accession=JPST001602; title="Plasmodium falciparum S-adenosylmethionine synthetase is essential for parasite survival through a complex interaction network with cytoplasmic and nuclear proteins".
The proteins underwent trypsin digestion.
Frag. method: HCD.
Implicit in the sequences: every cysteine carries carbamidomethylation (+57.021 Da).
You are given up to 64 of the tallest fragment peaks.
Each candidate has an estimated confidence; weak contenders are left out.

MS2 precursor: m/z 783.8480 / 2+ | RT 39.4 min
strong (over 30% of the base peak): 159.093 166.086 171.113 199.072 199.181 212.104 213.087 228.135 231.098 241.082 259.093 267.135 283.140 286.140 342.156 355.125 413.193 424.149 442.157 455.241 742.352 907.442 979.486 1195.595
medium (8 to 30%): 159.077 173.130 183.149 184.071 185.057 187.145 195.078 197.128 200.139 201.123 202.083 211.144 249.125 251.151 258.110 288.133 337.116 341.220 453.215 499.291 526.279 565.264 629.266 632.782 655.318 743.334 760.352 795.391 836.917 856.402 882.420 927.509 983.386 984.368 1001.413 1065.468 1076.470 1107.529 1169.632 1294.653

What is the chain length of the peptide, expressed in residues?
Peptide length = 13 residues.

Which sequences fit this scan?
EENSEAGFHIWTF (prob. 99%)

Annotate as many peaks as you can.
{"imm. W": 159.093, "y_1": 166.086, "a_2": 231.098, "b_2-H2O": 241.082, "y_2-H2O": 249.125, "int. EAG": 258.110, "b_2": 259.093, "y_2": 267.135, "int. GFH": 342.156, "b_3-H2O": 355.125, "int. AGFH": 413.193, "b_4-H2O": 442.157, "y_3": 453.215, "int. GFHI": 455.241, "y_7": 907.442, "b_9-H2O": 983.386, "b_9-NH3": 984.368, "y_9": 1107.529}

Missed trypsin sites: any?
Zero missed sites.

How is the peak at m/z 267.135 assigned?
m/z: 267.135 | Ion: y_2 | Description: the last 2 residues (TF), charge 1+

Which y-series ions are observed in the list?
y1, y2, y3, y7 and y9.